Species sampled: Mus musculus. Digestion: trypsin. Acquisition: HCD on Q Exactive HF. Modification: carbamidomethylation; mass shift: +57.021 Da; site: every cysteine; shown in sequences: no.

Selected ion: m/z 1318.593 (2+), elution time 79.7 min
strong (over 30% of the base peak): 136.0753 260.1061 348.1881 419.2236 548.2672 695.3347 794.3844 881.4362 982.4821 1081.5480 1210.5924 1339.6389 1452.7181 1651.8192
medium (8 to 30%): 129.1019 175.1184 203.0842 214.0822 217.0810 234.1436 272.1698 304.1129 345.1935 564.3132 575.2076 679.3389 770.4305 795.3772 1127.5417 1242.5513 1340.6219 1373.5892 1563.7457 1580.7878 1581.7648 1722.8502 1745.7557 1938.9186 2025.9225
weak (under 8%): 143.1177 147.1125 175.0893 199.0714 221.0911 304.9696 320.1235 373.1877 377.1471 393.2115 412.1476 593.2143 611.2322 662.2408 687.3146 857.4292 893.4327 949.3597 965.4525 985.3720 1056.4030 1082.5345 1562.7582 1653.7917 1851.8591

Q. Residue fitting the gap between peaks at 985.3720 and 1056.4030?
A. Peak-to-peak difference 71.0310; matches alanine (A), residue mass 71.0371.

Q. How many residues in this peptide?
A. The peptide is 25 residues long.

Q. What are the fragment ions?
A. y1 at 147.1125; y2 at 234.1436; y3 at 348.1881; y4 at 419.2236; y5 at 548.2672; y6 at 695.3347; y8 at 881.4362; y9 at 982.4821; y10 at 1081.5480; y11 at 1210.5924; y12 at 1339.6389; y13 at 1452.7181; y14 at 1580.7878; y15 at 1651.8192; y16 at 1722.8502; y18 at 1938.9186; b6 at 611.2322; b10 at 985.3720; b11 at 1056.4030; y1-H2O at 129.1019; y9-NH3 at 965.4525; y14-H2O at 1562.7582; y14-NH3 at 1563.7457; b3-H2O at 214.0822; b4-H2O at 377.1471; b6-H2O at 593.2143; int(SE-H2O) at 199.0714; int(SE) at 217.0810; int(SES) at 304.1129; imm(Y) at 136.0753

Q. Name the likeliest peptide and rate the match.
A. GSSYSESSEAAQLEEVTSVFEANSK
Match probability: 0.99

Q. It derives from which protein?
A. Wings apart-like protein homolog (Wapl, Q65Z40), residues 94 to 118.